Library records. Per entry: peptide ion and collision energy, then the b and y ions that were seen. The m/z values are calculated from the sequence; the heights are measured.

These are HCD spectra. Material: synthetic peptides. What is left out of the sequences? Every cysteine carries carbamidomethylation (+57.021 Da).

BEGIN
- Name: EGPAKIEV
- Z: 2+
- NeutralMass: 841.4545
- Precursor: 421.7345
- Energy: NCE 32
# mz  INTENSITY  assignment
118.086  88  y1
187.071  6  b2
247.129  7  y2
284.124  3  b3
298.674  3  b6(2+)
328.703  100  y6(2+)
355.161  4  b4
357.213  4  y7(2+)
360.213  9  y3
483.256  3  b5
488.308  40  y4
559.345  47  y5
596.340  13  b6
656.398  18  y6
713.419  4  y7
725.383  5  b7
END

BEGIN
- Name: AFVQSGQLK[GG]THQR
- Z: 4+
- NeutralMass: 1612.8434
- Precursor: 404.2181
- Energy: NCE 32
# mz  INTENSITY  assignment
175.119  34  y1
219.113  35  b2
220.622  3  y3(2+)
271.146  25  y4(2+)
303.178  41  y2
318.181  8  b3
392.215  18  y5(2+)
440.236  51  y3
448.757  32  y6(2+)
512.786  5  y7(2+)
533.272  6  b5
541.284  100  y4
584.813  39  y9(2+)
590.293  8  b6
648.842  8  y10(2+)
783.422  44  y5
896.506  20  y6
1081.586  4  y8
1168.618  4  y9
END

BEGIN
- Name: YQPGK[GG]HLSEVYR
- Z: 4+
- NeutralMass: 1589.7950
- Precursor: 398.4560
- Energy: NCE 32
# mz  INTENSITY  assignment
175.119  31  y1
292.129  24  b2
338.182  62  y2
433.898  11  y10(3+)
437.251  38  y3
452.238  23  y7(2+)
513.262  3  b8(2+)
566.293  32  y4
573.307  15  y8(2+)
601.817  8  y9(2+)
653.325  100  y5
766.409  37  y6
903.468  24  y7
END